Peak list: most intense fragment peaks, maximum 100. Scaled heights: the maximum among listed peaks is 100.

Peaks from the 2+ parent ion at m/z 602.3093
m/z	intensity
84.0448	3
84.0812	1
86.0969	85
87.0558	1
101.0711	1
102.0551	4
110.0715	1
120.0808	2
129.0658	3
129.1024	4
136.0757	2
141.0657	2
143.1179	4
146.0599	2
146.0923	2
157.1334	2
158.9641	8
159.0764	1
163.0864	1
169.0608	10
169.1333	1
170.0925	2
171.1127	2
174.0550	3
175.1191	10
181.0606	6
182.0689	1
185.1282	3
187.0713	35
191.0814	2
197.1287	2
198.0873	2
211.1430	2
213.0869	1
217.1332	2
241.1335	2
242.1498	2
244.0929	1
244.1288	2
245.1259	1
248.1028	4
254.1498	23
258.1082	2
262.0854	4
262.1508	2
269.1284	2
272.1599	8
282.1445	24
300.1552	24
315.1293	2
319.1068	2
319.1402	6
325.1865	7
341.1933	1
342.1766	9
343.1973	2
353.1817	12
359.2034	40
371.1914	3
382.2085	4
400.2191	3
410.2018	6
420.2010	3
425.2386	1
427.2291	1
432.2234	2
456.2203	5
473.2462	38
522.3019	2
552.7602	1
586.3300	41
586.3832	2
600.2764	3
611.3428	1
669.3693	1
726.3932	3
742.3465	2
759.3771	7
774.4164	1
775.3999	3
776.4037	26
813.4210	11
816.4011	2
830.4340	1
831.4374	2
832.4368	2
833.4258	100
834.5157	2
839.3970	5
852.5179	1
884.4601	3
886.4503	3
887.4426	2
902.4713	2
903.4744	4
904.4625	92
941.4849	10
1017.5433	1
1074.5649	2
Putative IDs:
#1 EGIAGW[Trp->Kynurenin]LNPSR 90%
Modified residues: oxidation to kynurenine on W6
Elemental formula: C52H82N16O17
Calculated monoisotopic mass: 1202.6044 Da
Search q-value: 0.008
From protein: Putative succinate dehydrogenase/fumarate reductase (sdhC, A0A060HLL6)
Species: Nitrososphaera viennensis
Matched peaks: y7 = 833.43, y8 = 904.46, immonium L/I = 86.10, y5 = 586.33, y3 = 359.20, y4 = 473.25, b2 = 187.07, y6 = 776.40, b3 = 300.16, b3-H2O = 282.14, b4-H2O = 353.18, y1 = 175.12, b2-H2O = 169.06, y3-NH3 = 342.18, a3 = 272.16, y6-NH3 = 759.38, LNP internal = 325.19, b5-H2O = 410.20, AGW[Trp->Kynurenin] internal = 319.14, y4-NH3 = 456.22, GI-CO internal = 143.12, GW[Trp->Kynurenin] internal = 248.10, a1 = 102.06, AG internal = 129.07, IA internal = 185.13, y8-H2O = 886.45, b4 = 371.19, b6-H2O = 600.28, immonium E-H2O = 84.04, y2 = 262.15, GI internal = 171.11, IA-CO internal = 157.13, y8-NH3 = 887.44, y10 = 1074.56, GIA internal = 242.15, a4 = 343.20, IAGW[Trp->Kynurenin] internal = 432.22, y7-NH3 = 816.40, y3-H2O = 341.19, y9 = 1017.54, immonium N = 87.06, a2 = 159.08, AG-CO internal = 101.07, y2-NH3 = 245.13

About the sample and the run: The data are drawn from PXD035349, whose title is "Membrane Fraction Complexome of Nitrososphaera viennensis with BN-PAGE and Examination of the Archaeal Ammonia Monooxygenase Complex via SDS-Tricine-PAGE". The sample material stems from Nitrososphaera viennensis EN76. Membrane fractions were isolated by ultracentrifugation, solubilised with DDM and separated by 3-12% BN-PAGE or 15% SDS-Tricine-PAGE. Gel bands were reduced, alkylated and digested with trypsin, chymotrypsin or GluC, then desalted on C18 StageTips. Analysis by nanoLC-MS/MS on a Q Exactive HF-X with HCD. Conditions of this sample: strain: EN76; material: membrane fraction; medium: freshwater medium with ammonium chloride and pyruvate; setting: continuous bioreactor culture; extract: n-dodecyl-beta-D-maltoside solubilised membrane proteins, gel bands. The proteins underwent trypsin digestion. The peak lists were processed by MaxQuant, which moves fragments of known charge to their 1+ m/z.